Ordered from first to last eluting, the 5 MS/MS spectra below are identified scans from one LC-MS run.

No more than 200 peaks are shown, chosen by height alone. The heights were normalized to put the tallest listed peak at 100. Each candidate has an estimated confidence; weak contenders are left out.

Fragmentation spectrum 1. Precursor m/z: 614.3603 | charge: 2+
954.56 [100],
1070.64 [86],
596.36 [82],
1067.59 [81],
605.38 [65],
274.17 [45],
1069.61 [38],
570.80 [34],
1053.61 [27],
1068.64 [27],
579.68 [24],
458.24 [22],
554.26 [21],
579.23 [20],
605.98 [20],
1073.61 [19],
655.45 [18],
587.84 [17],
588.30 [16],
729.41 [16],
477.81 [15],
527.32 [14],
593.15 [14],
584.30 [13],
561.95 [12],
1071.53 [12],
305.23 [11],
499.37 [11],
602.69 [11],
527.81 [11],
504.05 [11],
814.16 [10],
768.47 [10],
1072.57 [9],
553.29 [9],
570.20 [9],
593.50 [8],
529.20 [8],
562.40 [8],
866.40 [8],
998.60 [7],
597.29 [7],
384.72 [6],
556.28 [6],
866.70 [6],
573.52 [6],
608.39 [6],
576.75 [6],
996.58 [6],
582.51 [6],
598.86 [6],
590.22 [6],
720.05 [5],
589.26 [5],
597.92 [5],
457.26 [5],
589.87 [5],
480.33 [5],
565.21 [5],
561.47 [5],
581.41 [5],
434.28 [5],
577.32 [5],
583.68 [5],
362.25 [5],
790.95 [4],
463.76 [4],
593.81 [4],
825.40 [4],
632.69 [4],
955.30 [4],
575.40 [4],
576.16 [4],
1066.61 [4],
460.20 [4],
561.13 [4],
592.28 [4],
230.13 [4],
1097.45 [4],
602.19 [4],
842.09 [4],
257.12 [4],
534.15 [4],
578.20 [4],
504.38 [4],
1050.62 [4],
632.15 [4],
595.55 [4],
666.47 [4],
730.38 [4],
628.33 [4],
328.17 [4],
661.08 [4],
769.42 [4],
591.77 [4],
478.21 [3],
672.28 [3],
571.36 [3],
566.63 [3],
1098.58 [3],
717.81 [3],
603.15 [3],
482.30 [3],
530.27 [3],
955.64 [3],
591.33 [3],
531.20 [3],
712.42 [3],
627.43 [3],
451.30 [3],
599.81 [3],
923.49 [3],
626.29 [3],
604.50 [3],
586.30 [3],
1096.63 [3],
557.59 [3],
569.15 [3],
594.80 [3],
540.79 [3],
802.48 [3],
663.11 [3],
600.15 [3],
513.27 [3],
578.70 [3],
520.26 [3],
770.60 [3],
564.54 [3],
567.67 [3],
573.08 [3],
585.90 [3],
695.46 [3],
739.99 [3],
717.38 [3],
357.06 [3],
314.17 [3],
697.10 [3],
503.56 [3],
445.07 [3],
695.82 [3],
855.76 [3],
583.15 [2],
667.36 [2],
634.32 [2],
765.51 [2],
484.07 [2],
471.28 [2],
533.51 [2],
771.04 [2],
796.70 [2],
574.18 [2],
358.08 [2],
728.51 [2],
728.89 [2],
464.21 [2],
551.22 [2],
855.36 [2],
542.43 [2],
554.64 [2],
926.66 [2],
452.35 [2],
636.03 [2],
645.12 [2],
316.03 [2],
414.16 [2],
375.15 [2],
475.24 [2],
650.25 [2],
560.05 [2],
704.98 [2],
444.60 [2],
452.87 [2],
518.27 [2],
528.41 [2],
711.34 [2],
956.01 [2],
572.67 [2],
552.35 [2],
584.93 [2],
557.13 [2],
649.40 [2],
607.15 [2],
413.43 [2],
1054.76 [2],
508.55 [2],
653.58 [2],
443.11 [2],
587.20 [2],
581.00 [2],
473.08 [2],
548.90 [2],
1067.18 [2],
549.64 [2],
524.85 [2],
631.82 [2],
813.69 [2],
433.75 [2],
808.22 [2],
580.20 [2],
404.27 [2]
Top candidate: (tmtpro)-GHGVLGEVR
How sure: secure, 99%
Intensity explained: 22%
Bond coverage: 6 of 8
Order not fixed by the main ion series: G3-V4, G6-E7
Identified fragments:
954.56: b(7)
605.38: precursor-H2O²⁺
274.17: y(2)
1053.61: b(8)
655.45: b(4)
729.41: y(7)
477.81: b(7)²⁺
527.32: b(8)²⁺
499.37: b(2)
768.47: b(5)
362.25: b(1)
730.38: y(7) M+1
769.42: b(5) M+1
471.28: a(2)
1054.76: b(8) M+1

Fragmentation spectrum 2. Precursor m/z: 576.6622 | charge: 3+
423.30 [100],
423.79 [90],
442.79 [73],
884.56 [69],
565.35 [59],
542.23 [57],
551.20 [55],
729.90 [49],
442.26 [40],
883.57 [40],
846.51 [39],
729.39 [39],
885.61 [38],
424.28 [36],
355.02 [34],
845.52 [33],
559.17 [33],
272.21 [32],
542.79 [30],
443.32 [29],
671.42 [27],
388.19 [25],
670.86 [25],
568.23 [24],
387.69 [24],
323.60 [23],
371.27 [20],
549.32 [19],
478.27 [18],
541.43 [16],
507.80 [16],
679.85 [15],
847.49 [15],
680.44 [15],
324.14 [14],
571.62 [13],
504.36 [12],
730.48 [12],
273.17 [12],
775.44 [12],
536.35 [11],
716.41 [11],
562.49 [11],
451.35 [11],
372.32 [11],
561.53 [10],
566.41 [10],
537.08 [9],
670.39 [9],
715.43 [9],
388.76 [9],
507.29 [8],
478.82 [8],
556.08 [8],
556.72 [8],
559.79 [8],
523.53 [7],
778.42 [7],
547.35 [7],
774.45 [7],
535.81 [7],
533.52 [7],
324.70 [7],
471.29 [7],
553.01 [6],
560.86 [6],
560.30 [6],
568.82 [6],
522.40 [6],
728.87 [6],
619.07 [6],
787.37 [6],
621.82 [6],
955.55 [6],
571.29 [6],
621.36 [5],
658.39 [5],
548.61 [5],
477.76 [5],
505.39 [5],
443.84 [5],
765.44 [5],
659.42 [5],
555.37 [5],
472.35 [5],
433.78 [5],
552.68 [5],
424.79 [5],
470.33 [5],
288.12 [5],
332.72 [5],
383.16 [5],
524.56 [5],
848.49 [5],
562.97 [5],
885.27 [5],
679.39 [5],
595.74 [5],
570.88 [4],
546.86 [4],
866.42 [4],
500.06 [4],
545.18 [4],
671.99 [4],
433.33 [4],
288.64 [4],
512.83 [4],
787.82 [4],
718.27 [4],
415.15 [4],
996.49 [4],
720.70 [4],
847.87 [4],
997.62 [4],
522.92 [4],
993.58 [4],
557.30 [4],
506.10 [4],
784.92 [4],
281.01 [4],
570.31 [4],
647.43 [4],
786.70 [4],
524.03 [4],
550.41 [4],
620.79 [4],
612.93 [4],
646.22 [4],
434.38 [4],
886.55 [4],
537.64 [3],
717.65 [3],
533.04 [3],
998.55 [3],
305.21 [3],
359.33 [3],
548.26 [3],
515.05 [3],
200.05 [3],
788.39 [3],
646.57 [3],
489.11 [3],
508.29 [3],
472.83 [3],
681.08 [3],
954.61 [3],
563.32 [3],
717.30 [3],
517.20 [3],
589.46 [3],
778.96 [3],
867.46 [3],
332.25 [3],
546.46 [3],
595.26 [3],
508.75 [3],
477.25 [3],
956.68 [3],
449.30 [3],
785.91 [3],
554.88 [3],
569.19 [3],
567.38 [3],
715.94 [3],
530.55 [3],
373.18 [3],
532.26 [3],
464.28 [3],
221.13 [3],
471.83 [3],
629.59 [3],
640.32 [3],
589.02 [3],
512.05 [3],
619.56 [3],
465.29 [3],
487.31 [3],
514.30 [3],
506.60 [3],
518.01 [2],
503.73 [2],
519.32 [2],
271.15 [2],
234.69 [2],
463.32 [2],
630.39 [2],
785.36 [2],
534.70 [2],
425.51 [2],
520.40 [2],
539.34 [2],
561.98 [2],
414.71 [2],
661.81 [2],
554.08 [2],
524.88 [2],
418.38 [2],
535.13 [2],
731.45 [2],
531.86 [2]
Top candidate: (tmtpro)-QAAAQAPAGSTVVPR
How sure: probable, 90%
Intensity explained: 18%
Bond coverage: 10 of 14
Protein: 3-oxoacyl-[acyl-carrier protein] reductase (KY5_7981c, A0A291QMR7)
Position in protein: 47-61
Order not fixed by the main ion series: Q1-A2, P7-A8, P14-R15
Identified fragments:
542.23: y(11)²⁺
442.26: y(9)²⁺
883.57: y(9)
729.39: b(13)²⁺
845.52: b(6)
272.21: y(2)
371.27: y(3)
478.27: y(10)²⁺
679.85: b(12)²⁺
571.62: y(5)
504.36: b(2)
670.39: b(12)-H2O²⁺
715.43: y(7)
507.29: b(8)²⁺
774.45: b(5)
658.39: y(6)
505.39: b(2) M+1
470.33: y(4)
954.61: y(10)

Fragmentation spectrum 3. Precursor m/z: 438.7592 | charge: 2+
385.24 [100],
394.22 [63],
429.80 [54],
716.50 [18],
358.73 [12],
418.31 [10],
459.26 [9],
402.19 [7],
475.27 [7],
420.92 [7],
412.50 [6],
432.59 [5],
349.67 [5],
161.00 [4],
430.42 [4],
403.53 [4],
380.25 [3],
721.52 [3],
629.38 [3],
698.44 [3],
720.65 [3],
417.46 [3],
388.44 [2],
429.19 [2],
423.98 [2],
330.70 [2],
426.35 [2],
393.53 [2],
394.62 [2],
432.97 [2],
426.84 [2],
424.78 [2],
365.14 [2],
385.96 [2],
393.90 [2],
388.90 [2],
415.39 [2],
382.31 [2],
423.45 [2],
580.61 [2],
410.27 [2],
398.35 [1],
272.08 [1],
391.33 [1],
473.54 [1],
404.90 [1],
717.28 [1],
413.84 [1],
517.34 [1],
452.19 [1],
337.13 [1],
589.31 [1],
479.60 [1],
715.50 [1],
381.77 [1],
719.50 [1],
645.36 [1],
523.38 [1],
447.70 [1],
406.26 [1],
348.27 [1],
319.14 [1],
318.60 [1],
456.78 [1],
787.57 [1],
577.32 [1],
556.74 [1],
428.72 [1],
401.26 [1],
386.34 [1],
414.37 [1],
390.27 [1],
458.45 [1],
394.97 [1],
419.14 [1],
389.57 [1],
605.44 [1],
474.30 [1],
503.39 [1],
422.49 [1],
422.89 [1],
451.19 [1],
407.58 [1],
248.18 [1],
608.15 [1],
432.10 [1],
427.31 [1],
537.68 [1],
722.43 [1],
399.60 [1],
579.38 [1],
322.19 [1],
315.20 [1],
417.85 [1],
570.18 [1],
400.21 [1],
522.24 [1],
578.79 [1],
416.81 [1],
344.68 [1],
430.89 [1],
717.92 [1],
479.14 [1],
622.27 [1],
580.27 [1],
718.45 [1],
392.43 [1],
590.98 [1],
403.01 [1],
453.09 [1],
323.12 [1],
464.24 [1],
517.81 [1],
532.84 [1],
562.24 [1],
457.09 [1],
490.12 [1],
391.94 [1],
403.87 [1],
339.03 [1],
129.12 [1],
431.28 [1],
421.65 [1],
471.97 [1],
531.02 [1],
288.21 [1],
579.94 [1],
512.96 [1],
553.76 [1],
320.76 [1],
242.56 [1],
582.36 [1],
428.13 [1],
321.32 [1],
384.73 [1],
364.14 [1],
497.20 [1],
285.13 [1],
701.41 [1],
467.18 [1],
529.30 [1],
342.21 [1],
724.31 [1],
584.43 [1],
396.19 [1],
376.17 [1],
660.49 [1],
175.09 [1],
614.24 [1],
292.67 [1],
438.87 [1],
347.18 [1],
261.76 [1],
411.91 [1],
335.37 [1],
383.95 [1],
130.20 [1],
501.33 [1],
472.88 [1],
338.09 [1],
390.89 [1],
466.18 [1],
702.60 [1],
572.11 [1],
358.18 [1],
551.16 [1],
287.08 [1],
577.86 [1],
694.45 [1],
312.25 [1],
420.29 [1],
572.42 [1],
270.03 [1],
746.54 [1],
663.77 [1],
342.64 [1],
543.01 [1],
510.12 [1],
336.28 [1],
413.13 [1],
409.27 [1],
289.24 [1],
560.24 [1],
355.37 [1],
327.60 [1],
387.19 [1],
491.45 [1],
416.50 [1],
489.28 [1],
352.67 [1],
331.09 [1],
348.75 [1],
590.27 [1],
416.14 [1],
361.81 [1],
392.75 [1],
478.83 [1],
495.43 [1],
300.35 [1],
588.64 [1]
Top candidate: (tmtpro)-LGPGSAA
How sure: probable, 95%
Intensity explained: 24%
Bond coverage: 4 of 6
Protein: Dienelactone hydrolase family protein (KY5_6359, A0A291QIM3)
Position in protein: 266-272
Order not fixed by the main ion series: P3-G4
Identified fragments:
429.80: precursor-H2O²⁺
716.50: b(5)
418.31: b(1)
459.26: y(6)
402.19: y(5)
475.27: b(2)
161.00: y(2)
629.38: b(4)
698.44: b(5)-H2O
419.14: b(1) M+1
403.01: y(5) M+1

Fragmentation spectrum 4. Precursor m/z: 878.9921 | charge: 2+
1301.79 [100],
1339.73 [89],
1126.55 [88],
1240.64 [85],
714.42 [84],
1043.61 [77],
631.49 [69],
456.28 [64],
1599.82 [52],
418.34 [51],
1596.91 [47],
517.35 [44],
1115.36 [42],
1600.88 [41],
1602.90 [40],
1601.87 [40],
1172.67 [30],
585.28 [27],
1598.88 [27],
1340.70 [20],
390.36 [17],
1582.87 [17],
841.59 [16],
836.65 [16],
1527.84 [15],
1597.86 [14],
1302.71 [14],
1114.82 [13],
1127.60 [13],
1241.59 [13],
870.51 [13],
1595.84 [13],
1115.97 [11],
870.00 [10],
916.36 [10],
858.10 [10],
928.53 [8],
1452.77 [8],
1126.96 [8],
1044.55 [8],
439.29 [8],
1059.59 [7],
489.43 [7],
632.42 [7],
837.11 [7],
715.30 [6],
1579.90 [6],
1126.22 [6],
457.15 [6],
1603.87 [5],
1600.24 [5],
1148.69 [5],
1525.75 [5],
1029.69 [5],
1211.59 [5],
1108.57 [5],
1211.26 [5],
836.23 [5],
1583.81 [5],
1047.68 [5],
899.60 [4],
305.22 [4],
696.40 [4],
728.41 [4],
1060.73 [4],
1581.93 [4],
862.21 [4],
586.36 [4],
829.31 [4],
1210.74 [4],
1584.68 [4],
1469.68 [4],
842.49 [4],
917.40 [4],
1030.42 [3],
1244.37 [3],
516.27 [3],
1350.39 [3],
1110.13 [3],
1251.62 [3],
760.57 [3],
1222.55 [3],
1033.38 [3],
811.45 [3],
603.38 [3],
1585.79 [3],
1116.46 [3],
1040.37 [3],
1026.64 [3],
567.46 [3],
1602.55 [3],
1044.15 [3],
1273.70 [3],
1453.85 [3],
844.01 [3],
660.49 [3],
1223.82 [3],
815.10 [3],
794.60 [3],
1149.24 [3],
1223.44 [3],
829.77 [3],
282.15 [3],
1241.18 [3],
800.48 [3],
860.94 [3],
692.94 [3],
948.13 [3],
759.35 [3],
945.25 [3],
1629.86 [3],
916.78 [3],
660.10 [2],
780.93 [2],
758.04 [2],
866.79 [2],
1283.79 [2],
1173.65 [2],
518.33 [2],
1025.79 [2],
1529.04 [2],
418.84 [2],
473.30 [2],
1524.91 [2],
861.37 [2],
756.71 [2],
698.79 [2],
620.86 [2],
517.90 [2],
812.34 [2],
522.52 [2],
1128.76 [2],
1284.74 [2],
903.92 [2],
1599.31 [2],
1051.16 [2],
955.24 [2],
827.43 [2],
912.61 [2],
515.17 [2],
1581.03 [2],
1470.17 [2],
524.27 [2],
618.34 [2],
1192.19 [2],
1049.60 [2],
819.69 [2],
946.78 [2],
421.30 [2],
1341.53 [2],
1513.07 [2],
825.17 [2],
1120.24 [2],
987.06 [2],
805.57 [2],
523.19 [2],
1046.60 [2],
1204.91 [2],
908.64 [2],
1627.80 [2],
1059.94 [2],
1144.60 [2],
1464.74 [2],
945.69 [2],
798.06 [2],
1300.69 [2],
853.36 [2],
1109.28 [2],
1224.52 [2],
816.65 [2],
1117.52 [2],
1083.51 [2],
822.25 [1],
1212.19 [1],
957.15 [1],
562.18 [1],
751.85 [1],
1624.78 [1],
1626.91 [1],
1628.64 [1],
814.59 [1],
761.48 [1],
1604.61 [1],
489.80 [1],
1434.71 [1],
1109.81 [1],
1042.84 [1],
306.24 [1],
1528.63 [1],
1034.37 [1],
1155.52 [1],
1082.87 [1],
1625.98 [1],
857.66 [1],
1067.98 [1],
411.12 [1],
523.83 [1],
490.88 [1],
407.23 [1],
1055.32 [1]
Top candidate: (tmtpro)-LVNPLSDEEPALR
How sure: probable, 90%
Close rivals: (tmtpro)-LVNPISDEEPALR, outside chance, 5%
Intensity explained: 56%
Bond coverage: 10 of 12
Order not fixed by the main ion series: P10-L12
Identified fragments (best match):
1301.79: b(9)
1339.73: y(12)
1126.55: y(10)
1240.64: y(11)
714.42: y(6)
1043.61: b(7)
631.49: b(3)
456.28: y(4)
418.34: b(1)
517.35: b(2)
1172.67: b(8)
585.28: y(5)
1340.70: y(12) M+1
390.36: a(1)
1582.87: b(12)
841.59: b(5)
1302.71: b(9) M+1
870.00: precursor-H2O²⁺
916.36: y(8)
928.53: b(6)
1452.77: b(11)-NH3
439.29: y(4)-NH3
489.43: a(2)
632.42: b(3) M+1
715.30: y(6) M+1
457.15: y(4) M+1
1108.57: y(10)-H2O
1583.81: b(12) M+1
696.40: y(6)-H2O
728.41: b(4)
586.36: y(5) M+1
842.49: b(5) M+1
1222.55: y(11)-H2O
811.45: y(7)-H2O
603.38: a(3)
1026.64: b(7)-NH3
1273.70: a(9)
1453.85: b(11)-NH3 M+1
1223.44: y(11)-H2O M+1
1283.79: b(9)-H2O
1173.65: b(8) M+1

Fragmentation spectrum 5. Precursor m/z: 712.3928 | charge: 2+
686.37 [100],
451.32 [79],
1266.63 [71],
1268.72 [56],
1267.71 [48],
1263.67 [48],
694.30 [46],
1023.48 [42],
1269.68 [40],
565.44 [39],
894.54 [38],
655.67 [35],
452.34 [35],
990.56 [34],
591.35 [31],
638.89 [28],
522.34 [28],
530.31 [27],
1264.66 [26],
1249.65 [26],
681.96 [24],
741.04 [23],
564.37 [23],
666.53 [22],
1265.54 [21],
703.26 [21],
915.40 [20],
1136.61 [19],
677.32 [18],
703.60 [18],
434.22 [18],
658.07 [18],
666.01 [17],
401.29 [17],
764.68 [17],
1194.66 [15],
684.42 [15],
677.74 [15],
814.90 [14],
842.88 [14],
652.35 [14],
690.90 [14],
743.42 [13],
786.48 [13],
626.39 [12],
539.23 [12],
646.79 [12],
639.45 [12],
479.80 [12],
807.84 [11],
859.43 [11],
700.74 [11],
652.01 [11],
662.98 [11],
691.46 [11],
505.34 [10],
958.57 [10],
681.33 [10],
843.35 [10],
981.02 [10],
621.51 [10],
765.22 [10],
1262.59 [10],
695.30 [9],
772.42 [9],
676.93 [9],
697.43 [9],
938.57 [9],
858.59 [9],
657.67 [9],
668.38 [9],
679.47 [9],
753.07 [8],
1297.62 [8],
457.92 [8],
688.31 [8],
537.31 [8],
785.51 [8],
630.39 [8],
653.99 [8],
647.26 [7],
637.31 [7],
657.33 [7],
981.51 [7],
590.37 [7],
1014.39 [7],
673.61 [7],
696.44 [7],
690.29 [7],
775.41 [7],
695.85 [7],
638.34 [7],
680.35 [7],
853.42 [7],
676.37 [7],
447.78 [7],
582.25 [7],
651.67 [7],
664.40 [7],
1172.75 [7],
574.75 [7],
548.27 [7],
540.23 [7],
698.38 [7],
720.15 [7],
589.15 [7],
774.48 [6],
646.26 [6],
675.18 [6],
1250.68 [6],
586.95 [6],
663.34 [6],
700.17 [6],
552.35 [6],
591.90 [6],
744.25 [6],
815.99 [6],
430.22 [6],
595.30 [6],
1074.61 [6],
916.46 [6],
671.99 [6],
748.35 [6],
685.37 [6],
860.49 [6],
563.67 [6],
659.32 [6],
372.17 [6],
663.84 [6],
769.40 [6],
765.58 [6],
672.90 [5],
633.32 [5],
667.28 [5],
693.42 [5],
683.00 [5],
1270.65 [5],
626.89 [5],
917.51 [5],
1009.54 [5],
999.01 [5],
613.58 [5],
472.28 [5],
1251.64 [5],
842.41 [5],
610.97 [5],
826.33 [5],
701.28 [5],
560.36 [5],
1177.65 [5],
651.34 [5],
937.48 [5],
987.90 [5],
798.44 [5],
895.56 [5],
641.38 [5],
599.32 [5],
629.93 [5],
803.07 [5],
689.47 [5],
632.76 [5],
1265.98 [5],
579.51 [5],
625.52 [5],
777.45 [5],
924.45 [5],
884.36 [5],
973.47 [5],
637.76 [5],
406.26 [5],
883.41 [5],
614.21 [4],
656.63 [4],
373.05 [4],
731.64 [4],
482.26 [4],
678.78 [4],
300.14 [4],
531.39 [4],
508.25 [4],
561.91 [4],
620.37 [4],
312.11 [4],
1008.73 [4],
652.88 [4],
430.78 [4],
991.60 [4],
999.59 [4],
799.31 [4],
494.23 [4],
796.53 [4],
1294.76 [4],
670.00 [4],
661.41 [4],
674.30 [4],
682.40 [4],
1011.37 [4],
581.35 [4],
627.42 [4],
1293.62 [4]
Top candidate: (tmtpro)-ESMLEEILR
How sure: probable, 90%
Intensity explained: 13%
Bond coverage: 7 of 8
Protein: Transcriptional factor in putative operon for degradation of branched-chain alkanes, nitroalkanes and may be also cyclic ketones, alkenoic acids (KY5_7028, A0A291QKL0)
Position in protein: 70-78
Order not fixed by the main ion series: S2-M3
Identified fragments:
1023.48: b(6)
894.54: b(5)
990.56: y(8)
530.31: y(4)
1249.65: b(8)
703.26: precursor-H2O²⁺
1136.61: b(7)
434.22: b(1)
401.29: y(3)
652.35: b(3)
772.42: y(6)
1250.68: b(8) M+1
659.32: y(5)
895.56: b(5) M+1
641.38: y(5)-H2O
973.47: y(8)-NH3
406.26: a(1)
531.39: y(4) M+1
991.60: y(8) M+1

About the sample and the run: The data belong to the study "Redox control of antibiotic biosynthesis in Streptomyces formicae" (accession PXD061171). Sample from Streptomyces formicae. The sample: material: whole-cell biomass; medium: SFM agar; time: 5 days growth. The peptides result from digestion with trypsin. Note that the data were acquired on Orbitrap Eclipse with CID fragmentation. The fragment scans are low resolution (about ±0.5 m/z).